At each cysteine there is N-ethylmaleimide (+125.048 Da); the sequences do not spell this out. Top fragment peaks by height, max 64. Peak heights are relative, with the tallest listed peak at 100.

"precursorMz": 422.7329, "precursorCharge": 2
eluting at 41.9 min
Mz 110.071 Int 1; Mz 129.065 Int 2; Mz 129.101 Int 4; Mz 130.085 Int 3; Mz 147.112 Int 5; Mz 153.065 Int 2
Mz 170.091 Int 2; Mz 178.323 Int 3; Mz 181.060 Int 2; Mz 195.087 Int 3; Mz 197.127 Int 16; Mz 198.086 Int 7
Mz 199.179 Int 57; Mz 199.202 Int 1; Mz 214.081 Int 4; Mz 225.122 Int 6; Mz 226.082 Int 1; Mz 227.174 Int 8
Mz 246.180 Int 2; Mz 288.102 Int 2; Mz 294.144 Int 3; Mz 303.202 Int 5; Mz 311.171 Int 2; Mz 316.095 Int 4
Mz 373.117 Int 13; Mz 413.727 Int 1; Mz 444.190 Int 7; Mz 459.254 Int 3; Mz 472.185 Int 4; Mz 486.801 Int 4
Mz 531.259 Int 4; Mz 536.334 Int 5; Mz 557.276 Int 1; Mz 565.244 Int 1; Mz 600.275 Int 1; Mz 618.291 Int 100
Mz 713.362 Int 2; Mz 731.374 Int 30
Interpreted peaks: 618.291 [y5], 199.179 [a2], 731.374 [y6], 373.117 [internal SCG], 227.174 [b2], 303.202 [y3], 147.112 [y1], 129.101 [y1-H2O], 531.259 [y4], 316.095 [internal SC], 472.185 [internal SCGV], 130.085 [y1-NH3], 713.362 [y6-H2O], 246.180 [y2], 288.102 [internal SC-CO], 413.727 [precursor-H2O^2], 600.275 [y5-H2O]
Call: LISCGVK (0.99)
PTMs: only the fixed ones; Molecular formula: C37H65N9O11S; Mass error: -1.4 ppm; Explained intensity: 76%; Order not shown by the fragments: none

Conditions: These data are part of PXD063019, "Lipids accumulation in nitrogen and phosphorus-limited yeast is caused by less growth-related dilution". Species listed for the study: Yarrowia lipolytica and Rhodotorula toruloides. Recorded for this sample: strain: IFO0880; material: cells; method: label-free data-dependent acquisition, Orbitrap Fusion Lumos. The protease used was trypsin. Dissociation method: HCD.